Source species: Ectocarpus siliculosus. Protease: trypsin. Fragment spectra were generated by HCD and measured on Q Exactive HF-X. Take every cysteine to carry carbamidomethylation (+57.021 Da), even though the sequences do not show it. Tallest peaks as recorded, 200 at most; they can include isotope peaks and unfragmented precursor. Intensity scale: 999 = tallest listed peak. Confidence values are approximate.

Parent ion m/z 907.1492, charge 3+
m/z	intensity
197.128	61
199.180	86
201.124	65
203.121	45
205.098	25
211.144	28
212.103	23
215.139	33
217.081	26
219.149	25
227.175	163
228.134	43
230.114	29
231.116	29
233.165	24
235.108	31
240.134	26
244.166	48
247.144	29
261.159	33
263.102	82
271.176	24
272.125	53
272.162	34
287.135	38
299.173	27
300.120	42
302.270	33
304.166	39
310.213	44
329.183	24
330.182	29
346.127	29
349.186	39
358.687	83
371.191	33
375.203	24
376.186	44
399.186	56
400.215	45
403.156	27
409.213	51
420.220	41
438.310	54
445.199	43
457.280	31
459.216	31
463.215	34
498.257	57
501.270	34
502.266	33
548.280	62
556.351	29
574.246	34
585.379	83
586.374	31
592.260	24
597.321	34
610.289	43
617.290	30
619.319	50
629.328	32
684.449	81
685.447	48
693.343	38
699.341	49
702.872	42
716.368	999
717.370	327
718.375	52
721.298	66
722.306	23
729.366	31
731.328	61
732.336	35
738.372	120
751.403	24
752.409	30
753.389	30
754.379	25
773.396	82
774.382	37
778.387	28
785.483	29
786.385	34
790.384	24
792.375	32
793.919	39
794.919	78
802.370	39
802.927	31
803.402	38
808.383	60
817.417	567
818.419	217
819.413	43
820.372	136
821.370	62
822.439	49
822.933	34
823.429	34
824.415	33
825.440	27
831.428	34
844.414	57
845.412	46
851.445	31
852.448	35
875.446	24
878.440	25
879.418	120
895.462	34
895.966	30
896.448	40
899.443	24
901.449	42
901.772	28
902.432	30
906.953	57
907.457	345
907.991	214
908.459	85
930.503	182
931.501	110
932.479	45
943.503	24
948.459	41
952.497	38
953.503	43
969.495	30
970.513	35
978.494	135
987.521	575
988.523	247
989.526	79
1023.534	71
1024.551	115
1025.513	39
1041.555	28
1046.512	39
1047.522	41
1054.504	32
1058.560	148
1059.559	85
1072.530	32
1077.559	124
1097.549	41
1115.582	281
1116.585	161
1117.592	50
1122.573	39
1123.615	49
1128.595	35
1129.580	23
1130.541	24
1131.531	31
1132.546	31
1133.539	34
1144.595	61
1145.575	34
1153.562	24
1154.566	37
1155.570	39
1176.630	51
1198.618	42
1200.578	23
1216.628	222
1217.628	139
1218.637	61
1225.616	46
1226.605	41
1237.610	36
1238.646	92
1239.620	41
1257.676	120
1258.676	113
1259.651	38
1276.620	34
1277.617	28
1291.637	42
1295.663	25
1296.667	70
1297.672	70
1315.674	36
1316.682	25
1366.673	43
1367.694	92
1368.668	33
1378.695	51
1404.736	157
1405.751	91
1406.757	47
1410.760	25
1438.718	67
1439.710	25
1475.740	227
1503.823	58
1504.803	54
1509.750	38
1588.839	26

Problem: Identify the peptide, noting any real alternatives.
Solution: {"FDLSEEVKPVLFVTGAGLTPAQASSR": "confident"}

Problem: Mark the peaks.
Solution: internal PV (197.13), internal LS (201.12), internal TGA-H2O (212.10), internal LT (215.14), internal SE (217.08), internal FV-CO (219.15), internal TGA (230.11), internal LF-CO (233.17), a2 (235.11), internal FV (247.14), internal LF (261.16), b2 (263.10), internal GLT (272.16), internal QAS (287.14), internal GAGL (299.17), internal PVL (310.21), internal VTGA (329.18), internal SEE (346.13), y3 (349.19), y7²⁺ (358.69), b3 (376.19), y8²⁺ (409.21), y4 (420.22), internal KPVL (438.31), b4-H2O (445.20), internal PVLF (457.28), b4 (463.22), y5 (548.28), internal PVLFV (556.35), b5-H2O (574.25), b5 (592.26), y6 (619.32), b11²⁺ (629.33), y7-NH3 (699.34), b12²⁺ (702.87), y7 (716.37), y7+i (717.37), y7+2i (718.38), b6 (721.30), b6+i (722.31), b13²⁺ (752.41), a7 (792.38), b14-H2O²⁺ (793.92), b7-H2O (802.37), b14²⁺ (802.93), y8 (817.42), y8+i (818.42), b7 (820.37), b7+i (821.37), b15-H2O²⁺ (822.44), b15²⁺ (831.43), b17²⁺ (895.46), b17²⁺+i (895.97), y9 (930.50), y9+i (931.50), b18-NH3²⁺ (943.50), b8 (948.46), y10-H2O (969.50), y10-NH3 (970.51), y10 (987.52), y10+i (988.52), y10+2i (989.53), y11 (1058.56), y11+i (1059.56), b21-H2O²⁺ (1077.56), y12-H2O (1097.55), y12 (1115.58), a10 (1116.59), a10+i (1117.59), b10 (1144.60), y13-H2O (1198.62), y13 (1216.63), y13+i (1217.63), y13+2i (1218.64), b11 (1257.68), b11+i (1258.68), y14-H2O (1297.67), y14 (1315.67), y14+i (1316.68), b12 (1404.74), b12+i (1405.75), b12+2i (1406.76), b13 (1503.82)

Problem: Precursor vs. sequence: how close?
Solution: A theoretical m/z of 907.1482 puts the error at +1.1 ppm.